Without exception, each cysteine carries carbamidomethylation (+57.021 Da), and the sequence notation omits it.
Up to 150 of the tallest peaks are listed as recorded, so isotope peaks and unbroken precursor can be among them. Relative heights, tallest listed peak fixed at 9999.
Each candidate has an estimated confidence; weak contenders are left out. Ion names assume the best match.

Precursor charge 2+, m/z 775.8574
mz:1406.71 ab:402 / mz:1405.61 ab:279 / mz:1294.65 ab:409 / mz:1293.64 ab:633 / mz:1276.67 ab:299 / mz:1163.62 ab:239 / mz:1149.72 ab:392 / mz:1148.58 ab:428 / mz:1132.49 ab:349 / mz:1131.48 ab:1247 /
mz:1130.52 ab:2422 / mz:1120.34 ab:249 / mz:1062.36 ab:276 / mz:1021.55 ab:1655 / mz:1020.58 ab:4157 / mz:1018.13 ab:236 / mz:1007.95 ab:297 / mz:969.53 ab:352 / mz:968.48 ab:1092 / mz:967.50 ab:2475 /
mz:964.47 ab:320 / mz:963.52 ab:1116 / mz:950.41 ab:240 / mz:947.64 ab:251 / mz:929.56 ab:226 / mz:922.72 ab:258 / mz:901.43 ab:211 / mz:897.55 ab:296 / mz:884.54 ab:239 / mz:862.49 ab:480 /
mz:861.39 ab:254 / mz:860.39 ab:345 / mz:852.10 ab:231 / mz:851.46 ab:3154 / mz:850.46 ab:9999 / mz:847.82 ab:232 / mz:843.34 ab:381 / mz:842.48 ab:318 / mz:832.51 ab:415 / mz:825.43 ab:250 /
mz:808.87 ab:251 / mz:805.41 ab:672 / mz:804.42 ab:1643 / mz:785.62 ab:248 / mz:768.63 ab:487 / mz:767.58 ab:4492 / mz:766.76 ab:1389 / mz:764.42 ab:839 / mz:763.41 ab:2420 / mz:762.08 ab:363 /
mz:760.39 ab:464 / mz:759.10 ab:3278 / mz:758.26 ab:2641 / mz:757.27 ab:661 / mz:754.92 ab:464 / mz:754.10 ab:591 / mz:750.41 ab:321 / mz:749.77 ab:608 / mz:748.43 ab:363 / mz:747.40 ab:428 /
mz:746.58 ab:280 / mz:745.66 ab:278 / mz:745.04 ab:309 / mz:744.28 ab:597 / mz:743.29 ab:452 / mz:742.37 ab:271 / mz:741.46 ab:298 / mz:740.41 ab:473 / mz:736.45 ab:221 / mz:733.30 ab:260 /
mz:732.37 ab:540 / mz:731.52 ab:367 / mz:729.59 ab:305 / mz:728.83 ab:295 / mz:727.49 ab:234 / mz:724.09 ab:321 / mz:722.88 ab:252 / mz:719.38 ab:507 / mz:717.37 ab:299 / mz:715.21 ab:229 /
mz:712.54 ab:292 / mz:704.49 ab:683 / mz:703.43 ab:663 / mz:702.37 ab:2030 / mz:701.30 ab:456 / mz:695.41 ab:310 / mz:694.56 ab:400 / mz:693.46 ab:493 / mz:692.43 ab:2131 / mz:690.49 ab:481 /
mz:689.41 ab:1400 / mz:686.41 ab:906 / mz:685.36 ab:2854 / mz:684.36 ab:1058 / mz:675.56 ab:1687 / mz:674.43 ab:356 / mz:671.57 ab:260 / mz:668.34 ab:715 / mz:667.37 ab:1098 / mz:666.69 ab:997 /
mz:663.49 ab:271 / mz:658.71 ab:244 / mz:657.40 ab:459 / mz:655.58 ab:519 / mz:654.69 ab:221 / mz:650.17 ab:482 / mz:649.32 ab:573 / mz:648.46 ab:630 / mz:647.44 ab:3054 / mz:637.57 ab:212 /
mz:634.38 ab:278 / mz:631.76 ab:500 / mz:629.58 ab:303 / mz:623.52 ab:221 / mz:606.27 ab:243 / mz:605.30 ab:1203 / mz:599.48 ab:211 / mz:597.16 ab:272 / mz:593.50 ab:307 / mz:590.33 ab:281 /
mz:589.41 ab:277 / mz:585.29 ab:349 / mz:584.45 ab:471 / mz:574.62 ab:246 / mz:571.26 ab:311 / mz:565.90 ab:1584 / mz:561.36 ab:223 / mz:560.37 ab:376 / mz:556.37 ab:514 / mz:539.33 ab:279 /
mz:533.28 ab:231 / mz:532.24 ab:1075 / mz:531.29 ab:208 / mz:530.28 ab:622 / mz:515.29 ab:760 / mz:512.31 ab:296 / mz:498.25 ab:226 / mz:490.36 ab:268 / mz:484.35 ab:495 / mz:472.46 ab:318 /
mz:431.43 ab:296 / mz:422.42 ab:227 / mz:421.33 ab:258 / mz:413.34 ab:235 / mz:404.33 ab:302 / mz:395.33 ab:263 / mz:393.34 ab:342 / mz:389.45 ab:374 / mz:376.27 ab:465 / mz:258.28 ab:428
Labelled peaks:
647.44,y9++
967.50,y7
1130.52,y8
804.42,y6
565.90,y8++
689.41,y5
766.76,prec-H2O++
1131.48,y8 iso1
963.52,a8
968.48,y7 iso1
805.41,y6 iso1
1293.64,y9
690.49,y5 iso1
862.49,b7
584.45,b5
258.28,b3
747.40,b6
1294.65,y9 iso1
1406.71,y10
560.37,y4
431.43,y3
421.33,b4
Putative peptide: SGIYYYDEEQKR [0.99]
Modifications: none | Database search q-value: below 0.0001

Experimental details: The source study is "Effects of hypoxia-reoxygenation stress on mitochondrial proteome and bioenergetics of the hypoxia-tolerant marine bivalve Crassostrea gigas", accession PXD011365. Sample: Magallana gigas. Conditions of this sample: material: gill mitochondria; extract: phosphoprotein-enriched mitochondrial proteins. Proteolysis was carried out with trypsin. The fragment scans are low resolution (about ±0.5 m/z).